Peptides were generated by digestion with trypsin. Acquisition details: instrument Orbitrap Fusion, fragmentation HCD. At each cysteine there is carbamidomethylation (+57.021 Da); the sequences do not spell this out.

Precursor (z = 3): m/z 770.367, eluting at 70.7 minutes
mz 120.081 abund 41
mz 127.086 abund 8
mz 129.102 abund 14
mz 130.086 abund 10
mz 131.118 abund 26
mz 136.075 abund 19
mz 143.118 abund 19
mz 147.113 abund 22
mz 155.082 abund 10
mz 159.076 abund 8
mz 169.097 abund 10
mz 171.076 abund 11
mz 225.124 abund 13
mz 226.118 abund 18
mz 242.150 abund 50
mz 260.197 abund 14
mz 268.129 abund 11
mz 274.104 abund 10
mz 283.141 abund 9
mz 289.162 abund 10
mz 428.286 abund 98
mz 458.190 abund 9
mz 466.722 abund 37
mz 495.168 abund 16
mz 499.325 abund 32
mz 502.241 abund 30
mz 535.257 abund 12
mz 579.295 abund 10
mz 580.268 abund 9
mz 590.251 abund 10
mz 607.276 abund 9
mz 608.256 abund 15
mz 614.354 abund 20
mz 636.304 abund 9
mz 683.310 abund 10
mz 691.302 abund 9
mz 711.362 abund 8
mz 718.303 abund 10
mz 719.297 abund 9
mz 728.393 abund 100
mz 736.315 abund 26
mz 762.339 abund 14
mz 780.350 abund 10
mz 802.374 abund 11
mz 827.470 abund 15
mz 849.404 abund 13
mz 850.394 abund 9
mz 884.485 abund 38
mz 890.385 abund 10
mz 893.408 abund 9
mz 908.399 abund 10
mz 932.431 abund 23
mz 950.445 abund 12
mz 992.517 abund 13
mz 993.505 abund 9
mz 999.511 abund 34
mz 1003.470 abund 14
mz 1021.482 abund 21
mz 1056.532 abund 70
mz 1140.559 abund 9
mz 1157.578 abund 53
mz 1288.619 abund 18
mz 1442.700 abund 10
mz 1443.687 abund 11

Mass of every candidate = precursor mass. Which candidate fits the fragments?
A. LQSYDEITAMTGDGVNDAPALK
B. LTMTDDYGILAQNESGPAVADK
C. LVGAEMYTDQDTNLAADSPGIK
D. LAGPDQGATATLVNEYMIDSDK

A - LQSYDEITAMTGDGVNDAPALK. Per candidate, the matched b and y ions number 19 for A, 1 for B, 2 for C and 3 for D.

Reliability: confident
Fragment matches: y1-H2O at 129.102 | y1-NH3 at 130.086 | imm. Y at 136.075 | y1 at 147.113 | internal-TG at 159.076 | internal-AP at 169.097 | b2-NH3 at 225.124 | b2 at 242.150 | y2 at 260.197 | internal-TGD at 274.104 | y4 at 428.286 | y5 at 499.325 | y12++ at 579.295 | b5-NH3 at 590.251 | b5 at 607.276 | y6 at 614.354 | y13-NH3++ at 636.304 | y7-NH3 at 711.362 | b6-H2O at 718.303 | y7 at 728.393 | b6 at 736.315 | y8 at 827.470 | b7 at 849.404 | y9 at 884.485 | b8-H2O at 932.431 | b8 at 950.445 | y10 at 999.511 | b9-H2O at 1003.470 | b9 at 1021.482 | y11 at 1056.532 | y12-NH3 at 1140.559 | y12 at 1157.578 | y13 at 1288.619 | y15-H2O at 1442.700 | y15-NH3 at 1443.687